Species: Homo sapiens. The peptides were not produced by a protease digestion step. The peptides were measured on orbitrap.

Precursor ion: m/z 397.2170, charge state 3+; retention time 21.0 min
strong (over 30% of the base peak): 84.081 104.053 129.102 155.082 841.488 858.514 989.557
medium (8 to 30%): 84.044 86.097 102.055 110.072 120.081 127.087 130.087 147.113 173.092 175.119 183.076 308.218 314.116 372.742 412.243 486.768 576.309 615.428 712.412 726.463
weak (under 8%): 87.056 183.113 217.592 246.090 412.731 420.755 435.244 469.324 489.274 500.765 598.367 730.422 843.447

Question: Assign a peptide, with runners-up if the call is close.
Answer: EAMNEIRAKK (confidence 0.99)

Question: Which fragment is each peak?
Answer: {"imm. E-H2O": 84.044, "imm. K-NH3": 84.081, "imm. L/I": 86.097, "imm. N": 87.056, "a1": 102.055, "imm. M": 104.053, "y1-H2O": 129.102, "y1-NH3": 130.087, "y1": 147.113, "a2": 173.092, "b2-H2O": 183.076, "int. MN": 246.090, "y5++": 308.218, "b3-H2O": 314.116, "y6++": 372.742, "y7-H2O++": 420.755, "int. IRAK": 469.324, "y8-NH3++": 486.768, "y5": 615.428, "y6-H2O": 726.463, "y7-NH3": 841.488, "y7": 858.514, "y8": 989.557}